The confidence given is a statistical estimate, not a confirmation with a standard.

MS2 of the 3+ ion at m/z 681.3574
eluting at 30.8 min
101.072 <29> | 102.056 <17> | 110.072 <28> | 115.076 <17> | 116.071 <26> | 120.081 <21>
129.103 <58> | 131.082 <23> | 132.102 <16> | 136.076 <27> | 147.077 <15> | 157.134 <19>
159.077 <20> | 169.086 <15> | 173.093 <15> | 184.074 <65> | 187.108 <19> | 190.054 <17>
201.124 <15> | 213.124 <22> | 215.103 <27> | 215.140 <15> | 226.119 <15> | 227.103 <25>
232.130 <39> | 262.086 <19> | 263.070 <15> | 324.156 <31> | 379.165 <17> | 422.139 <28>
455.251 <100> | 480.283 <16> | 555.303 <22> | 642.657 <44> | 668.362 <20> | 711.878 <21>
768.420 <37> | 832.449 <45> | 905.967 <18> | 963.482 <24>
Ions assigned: 101.072 (immonium Q); 110.072 (immonium H); 131.082 (a2); 159.077 (b2); 215.103 (y2-NH3); 232.130 (y2); 379.165 (y3); 555.303 (b11-H2O++); 668.362 (b13++); 711.878 (b14++); 768.420 (b15++); 832.449 (b16++); 905.967 (b17++)
Likeliest peptide: SASNRIIAAKDHASIQM[Oxidation]NV
Posterior probability: 0.90
Other contenders: none
Chemical formula: C84H144N28O29S
Theoretical neutral mass: 2041.0375 Da
Mass error: +6.3 ppm
Bond coverage: 6 of 18
Precursor neutral mass: 2041.050 Da
Residues the ladder does not order: S1-A2, S3-A13, N18-V19

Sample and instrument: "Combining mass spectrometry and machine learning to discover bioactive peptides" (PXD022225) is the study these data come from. In terms of species, the sample is from Mus musculus. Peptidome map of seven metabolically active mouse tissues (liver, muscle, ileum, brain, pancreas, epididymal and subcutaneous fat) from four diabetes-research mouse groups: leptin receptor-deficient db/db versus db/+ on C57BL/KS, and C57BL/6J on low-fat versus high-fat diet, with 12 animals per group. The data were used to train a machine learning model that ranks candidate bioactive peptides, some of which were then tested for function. Protease: none. Fragmentation type: HCD.